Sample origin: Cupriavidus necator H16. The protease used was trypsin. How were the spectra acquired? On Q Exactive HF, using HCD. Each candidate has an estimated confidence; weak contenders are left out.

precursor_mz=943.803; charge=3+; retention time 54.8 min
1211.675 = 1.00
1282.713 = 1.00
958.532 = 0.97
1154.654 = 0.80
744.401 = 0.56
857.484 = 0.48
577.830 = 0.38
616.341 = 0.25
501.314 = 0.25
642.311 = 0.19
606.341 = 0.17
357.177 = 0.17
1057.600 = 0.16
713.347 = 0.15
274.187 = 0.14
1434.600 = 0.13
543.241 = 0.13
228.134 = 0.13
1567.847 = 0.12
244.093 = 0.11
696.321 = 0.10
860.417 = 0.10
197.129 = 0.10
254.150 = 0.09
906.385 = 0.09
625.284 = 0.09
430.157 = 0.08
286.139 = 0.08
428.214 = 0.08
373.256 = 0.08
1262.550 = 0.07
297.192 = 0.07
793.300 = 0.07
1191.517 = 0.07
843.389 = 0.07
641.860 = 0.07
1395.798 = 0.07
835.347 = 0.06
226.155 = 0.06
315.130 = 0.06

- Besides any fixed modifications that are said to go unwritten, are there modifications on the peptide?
  Affirmative: deamidation on N13.

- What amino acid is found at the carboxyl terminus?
  R (arginine).

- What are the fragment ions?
  274.187	y(2)
373.256	y(3)
501.314	y(4)
616.341	y(5)
744.401	y(6)
857.484	y(7)
958.532	y(8)
1057.600	y(9)
1154.654	y(10)
577.830	y(10) 2+
1211.675	y(11)
606.341	y(11) 2+
1282.713	y(12)
641.860	y(12) 2+
1395.798	y(13)
1567.847	y(15)
228.134	b(2)
357.177	b(3)
428.214	b(4)
543.241	b(5)
642.311	b(6)
713.347	b(7)
860.417	b(8)
1191.517	b(11)
1262.550	b(12)
1434.600	b(14)
625.284	b(6)-NH3
696.321	b(7)-NH3
843.389	b(8)-NH3
197.129	int(PV)
244.093	int(NE)
254.150	int(GPV)
286.139	int(ADV)
315.130	int(NEA)
430.157	int(NEAD)

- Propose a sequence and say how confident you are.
  LNEADVAFDDTAN[Deamidated]GIAGPVTLQDQVVR 95%

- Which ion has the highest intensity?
  Assignment for m/z 1211.675: y(11), i.e. the last 11 residues (GPVTLQDQVVR), charge 1+.

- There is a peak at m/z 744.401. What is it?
  The peak at m/z 744.401 is y(6): the last 6 residues (QDQVVR), charge 1+.